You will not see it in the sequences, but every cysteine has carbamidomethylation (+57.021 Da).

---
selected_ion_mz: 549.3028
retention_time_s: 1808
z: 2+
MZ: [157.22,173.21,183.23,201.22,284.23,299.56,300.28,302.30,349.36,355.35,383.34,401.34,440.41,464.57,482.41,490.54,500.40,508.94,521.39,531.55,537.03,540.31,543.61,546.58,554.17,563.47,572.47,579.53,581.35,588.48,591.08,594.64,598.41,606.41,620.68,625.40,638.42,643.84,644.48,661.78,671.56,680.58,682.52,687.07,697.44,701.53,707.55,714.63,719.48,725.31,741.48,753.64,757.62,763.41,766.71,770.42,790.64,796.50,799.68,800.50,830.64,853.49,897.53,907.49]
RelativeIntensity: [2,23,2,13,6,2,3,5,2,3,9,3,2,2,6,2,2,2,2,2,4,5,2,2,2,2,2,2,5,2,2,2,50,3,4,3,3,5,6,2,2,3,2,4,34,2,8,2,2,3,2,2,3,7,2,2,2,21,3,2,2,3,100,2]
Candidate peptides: {"TVTVVPYYR": "very strong, 99%"}
Calculated mass: 1096.5917 Da; Precursor error: -0.6 ppm; Backbone bonds with an ion: 4 of 8; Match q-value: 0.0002; Order not shown by the fragments: T1-V2, P6-R9
Assigned peaks: 598.41 -> y4, 697.44 -> y5, 349.36 -> y5++, 796.50 -> y6, 897.53 -> y7, 201.22 -> b2, 302.30 -> b3, 401.34 -> b4, 581.35 -> y4-NH3, 284.23 -> b3-H2O, 383.34 -> b4-H2O, 482.41 -> b5-H2O, 173.21 -> a2

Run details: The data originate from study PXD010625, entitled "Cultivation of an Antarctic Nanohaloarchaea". Sample conditions: run type: fraction series; organism: Candidatus Nanohaloarchaeum antarcticus with Halorubrum lacusprofundi (enrichment co-culture); material: cells (whole cell protein extract); extract: SDS-PAGE gel slice, in-gel trypsin digest; fraction: gel slice 52-95 kDa. Enzyme: trypsin. Recorded on Orbitrap Fusion Lumos. Fragment tolerance: 0.5 m/z.